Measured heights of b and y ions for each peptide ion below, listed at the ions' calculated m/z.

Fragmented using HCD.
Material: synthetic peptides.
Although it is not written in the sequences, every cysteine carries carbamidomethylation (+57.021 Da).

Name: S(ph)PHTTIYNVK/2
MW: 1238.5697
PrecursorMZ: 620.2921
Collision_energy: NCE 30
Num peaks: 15
147.11 34 y1
246.18 14 y2
360.22 9 y3
402.12 8 b3
488.27 46 y8++
523.29 11 y4
536.79 37 y9++
636.37 4 y5
717.30 5 b6
737.42 18 y6
838.47 100 y7
880.36 4 b7
975.53 9 y8
994.40 7 b8
1093.47 2 b9

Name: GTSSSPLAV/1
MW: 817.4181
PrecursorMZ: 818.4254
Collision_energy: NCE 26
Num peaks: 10
189.12 1 y2
302.21 2 y3
399.26 100 y4
420.17 5 b5
486.29 11 y5
517.23 2 b6
573.32 2 y6
630.31 11 b7
660.36 2 y7
701.35 24 b8

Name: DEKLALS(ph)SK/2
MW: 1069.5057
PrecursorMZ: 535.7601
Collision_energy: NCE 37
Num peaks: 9
147.11 73 y1
234.14 62 y2
245.08 44 b2
373.17 35 b3
486.26 100 b4
557.29 40 b5
585.26 15 y5
698.35 10 y6
826.44 19 y7

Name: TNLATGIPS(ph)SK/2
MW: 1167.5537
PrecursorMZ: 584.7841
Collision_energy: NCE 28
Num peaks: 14
147.11 8 y1
216.10 100 b2
234.14 4 y2
329.18 43 b3
400.22 97 b4
498.20 38 y4
501.27 2 b5
558.29 4 b6
611.28 3 y5
668.30 16 y6
671.37 44 b7
769.35 38 y7
840.39 34 y8
953.47 16 y9

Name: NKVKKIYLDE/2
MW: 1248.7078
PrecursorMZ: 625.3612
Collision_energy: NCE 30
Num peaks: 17
148.06 13 y1
243.15 56 b2
263.09 60 y2
342.21 59 b3
376.17 14 y3
437.78 16 b7++
494.32 71 b8++
539.23 11 y4
551.83 100 b9++
568.34 18 y9++
598.40 9 b5
711.49 32 b6
780.41 29 y6
874.55 31 b7
908.51 71 y7
987.63 26 b8
1007.58 83 y8

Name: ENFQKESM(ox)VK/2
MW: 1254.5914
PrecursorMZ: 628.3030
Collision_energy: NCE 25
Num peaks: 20
147.11 46 y1
244.09 57 b2
246.18 25 y2
391.16 26 b3
393.22 11 y3
433.23 7 y7++
480.25 67 y4
505.72 3 b8++
506.76 100 y8++
519.22 16 b4
563.78 93 y9++
609.29 79 y5
647.31 8 b5
737.39 80 y6
776.36 23 b6
863.39 5 b7
865.44 54 y7
1010.42 10 b8
1012.51 39 y8
1109.49 21 b9

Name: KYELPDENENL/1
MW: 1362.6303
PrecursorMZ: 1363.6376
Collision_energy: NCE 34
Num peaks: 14
246.14 3 y2
292.17 9 b2
421.21 13 b3
534.29 41 b4
631.34 4 b5
746.37 29 b6
830.35 100 y7
875.41 20 b7
943.44 22 y8
989.46 11 b8
1072.48 3 y9
1118.50 11 b9
1232.54 8 b10
1235.54 1 y10

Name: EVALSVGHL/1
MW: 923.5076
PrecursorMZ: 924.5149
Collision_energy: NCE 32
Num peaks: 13
229.12 14 b2
269.16 92 y2
300.16 34 b3
326.18 100 y3
413.24 10 b4
425.25 40 y4
500.27 11 b5
512.28 49 y5
625.37 20 y6
656.36 6 b7
696.40 20 y7
793.42 30 b8
795.47 3 y8